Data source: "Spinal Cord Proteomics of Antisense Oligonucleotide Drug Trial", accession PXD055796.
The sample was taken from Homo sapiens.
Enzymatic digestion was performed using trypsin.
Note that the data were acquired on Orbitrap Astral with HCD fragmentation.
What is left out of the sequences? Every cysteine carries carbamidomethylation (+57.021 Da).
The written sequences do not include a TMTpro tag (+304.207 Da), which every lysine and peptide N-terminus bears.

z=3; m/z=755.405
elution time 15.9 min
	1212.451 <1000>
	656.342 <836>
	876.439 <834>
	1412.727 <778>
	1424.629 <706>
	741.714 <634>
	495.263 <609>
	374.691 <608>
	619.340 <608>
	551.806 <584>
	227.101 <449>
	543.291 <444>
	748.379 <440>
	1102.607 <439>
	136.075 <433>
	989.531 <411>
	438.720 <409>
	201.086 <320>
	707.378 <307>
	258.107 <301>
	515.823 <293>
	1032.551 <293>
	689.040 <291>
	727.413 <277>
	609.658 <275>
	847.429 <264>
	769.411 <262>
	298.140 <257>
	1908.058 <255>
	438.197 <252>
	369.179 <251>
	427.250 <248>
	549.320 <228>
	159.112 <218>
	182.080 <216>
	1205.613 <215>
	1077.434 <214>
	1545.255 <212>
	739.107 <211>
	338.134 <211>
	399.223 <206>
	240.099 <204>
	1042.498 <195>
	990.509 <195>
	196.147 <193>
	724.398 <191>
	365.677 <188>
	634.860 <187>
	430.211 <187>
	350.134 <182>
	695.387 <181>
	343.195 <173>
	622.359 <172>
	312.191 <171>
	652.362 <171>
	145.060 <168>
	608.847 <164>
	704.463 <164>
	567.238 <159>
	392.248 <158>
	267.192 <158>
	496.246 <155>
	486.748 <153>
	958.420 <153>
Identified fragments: 136.075 [imm Y], 182.080 [y1], 619.340 [b3], 748.379 [b4], 876.439 [b5], 989.531 [b6], 1102.607 [b7]
Likeliest peptide: ENAEQLLIALEPEAASVY
Confidence: highly likely
Molecular formula: C95[13C]7H163N21[15N]2O34
Share of listed intensity explained: 17%
Backbone bonds with an ion: 6 of 17
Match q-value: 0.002
From protein: Heat shock 70 kDa protein 12B (HSPA12B, Q96MM6)
Residues: 232-249
Specificity: one end was not made by the enzyme